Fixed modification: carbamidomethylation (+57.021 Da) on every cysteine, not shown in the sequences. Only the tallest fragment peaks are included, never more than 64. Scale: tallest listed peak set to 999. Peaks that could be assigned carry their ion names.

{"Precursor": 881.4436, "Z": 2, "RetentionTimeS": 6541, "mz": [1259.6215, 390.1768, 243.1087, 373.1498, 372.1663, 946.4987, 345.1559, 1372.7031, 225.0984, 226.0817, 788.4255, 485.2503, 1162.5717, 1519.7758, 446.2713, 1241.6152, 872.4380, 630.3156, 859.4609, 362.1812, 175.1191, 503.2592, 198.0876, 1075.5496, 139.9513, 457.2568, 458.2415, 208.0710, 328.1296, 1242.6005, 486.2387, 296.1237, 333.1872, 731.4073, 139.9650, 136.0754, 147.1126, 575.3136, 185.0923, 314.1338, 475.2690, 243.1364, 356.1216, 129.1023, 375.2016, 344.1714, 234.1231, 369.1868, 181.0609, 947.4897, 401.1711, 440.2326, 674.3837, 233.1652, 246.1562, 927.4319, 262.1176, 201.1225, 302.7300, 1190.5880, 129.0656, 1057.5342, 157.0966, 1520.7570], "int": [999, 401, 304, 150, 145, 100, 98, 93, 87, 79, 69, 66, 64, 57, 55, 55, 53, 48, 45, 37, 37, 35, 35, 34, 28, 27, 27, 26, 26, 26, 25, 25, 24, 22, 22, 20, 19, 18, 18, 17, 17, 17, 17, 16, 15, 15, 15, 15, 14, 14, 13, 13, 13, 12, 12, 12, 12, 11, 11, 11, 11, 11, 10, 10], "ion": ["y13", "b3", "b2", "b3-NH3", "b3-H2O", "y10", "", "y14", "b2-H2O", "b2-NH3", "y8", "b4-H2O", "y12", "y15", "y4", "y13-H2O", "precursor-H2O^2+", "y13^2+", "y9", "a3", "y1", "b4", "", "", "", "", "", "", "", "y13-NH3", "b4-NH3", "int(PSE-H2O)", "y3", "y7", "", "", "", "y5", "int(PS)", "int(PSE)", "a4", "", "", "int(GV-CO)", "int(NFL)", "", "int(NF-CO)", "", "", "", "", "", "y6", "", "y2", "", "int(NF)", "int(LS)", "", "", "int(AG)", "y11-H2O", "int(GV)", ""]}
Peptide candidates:
- QNFLPSESAGGVELSAR (99%)
PTMs: none | Elemental formula: C75H120N22O27 | Explained intensity: 86% | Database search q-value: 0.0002 | Source protein: V-type proton ATPase subunit E (vha-8, Q95X44) | Organism: Caenorhabditis elegans | Observed mass: 1760.873 Da

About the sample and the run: Species in the dataset: Caenorhabditis elegans and Homo sapiens. Digested with trypsin. The spectra come from Q Exactive HF, and fragmentation was by HCD.